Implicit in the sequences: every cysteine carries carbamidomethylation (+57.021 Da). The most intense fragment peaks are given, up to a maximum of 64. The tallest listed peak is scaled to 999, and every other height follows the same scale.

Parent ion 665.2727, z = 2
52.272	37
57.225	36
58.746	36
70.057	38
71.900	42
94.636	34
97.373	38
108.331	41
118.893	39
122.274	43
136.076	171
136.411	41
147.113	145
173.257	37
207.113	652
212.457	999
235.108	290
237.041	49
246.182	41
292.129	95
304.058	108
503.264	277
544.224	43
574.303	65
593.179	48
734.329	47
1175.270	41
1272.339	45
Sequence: AYGGSCCAPCVK, probability 0.99
PTMs: only the fixed ones
Mass error: -0.2 ppm
Intensity explained: 50%
Taxon: Cryptococcus neoformans
Residues the ladder does not order: A1-Y2, G4-C6, P9-C10
Annotated peaks: imm(Y) at 136.076; y1 at 147.113; a2 at 207.113; b2 at 235.108; y2 at 246.182; b3 at 292.129; y4 at 503.264; y5 at 574.303; y6 at 734.329

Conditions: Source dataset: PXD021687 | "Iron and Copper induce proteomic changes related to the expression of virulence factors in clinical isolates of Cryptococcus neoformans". The sample material stems from Cryptococcus neoformans VNI. Experimental condition: strain: clinical isolate 2807 (VNI); material: cytoplasmic protein extract of yeast cells; medium: minimal medium. Proteins were subjected to digestion with trypsin. The data come from Q Exactive HF.